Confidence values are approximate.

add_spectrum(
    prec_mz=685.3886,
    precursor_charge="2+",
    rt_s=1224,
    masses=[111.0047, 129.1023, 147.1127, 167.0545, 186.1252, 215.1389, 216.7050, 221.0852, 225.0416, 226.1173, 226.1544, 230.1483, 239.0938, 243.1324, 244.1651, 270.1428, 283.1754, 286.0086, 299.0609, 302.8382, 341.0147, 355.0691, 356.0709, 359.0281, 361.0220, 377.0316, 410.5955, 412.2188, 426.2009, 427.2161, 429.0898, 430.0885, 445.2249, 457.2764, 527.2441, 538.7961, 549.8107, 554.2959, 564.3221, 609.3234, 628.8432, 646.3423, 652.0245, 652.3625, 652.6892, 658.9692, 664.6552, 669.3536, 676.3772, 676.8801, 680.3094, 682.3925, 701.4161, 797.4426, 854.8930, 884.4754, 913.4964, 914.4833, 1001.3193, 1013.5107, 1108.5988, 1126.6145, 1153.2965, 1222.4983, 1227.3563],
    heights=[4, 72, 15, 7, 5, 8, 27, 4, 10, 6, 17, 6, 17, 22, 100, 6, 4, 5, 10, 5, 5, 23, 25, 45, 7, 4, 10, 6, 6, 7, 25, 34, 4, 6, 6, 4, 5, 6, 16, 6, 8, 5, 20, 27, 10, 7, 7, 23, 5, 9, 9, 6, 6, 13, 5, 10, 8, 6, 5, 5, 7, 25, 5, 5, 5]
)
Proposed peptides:
* LETTKKPDNVPK: almost certain
Formula: C60H104N16O20
Calculated mass: 1368.7613 Da
Precursor error: +1.0 ppm
Bonds covered: 8 of 11
Source protein: E3 ubiquitin-protein ligase BRE1A (Rnf20, Q5DTM8)
Residues: 891-902
Taxon: Mus musculus
Neutral mass: 1368.763 Da
Peak labels: 147.1127 [y1]; 244.1651 [y2]; 457.2764 [y4]; 669.3536 [y6]; 797.4426 [y7]; 564.3221 [y10(2+)]; 628.8432 [y11(2+)]; 243.1324 [b2]; 445.2249 [b4]; 701.4161 [b6]; 913.4964 [b8]; 1126.6145 [b10]; 129.1023 [y1-H2O]; 226.1544 [y2-H2O]; 554.2959 [y5-H2O]; 427.2161 [b4-H2O]; 1108.5988 [b10-H2O]; 215.1389 [a2]; 676.3772 [parent-H2O(2+)]; 676.8801 [parent-NH3(2+)]

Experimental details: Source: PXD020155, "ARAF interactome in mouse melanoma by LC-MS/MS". organism=Mus musculus. Sample details: strain: NRAS-mutated mouse melanoma cells; material: cultured melanoma cells; medium: HAM F-12 with 10% fetal bovine serum; extract: anti-ARAF immunoprecipitation, on-bead tryptic digest. Proteins were proteolysed with trypsin. Which instrument and fragmentation? Q Exactive HF-X and HCD.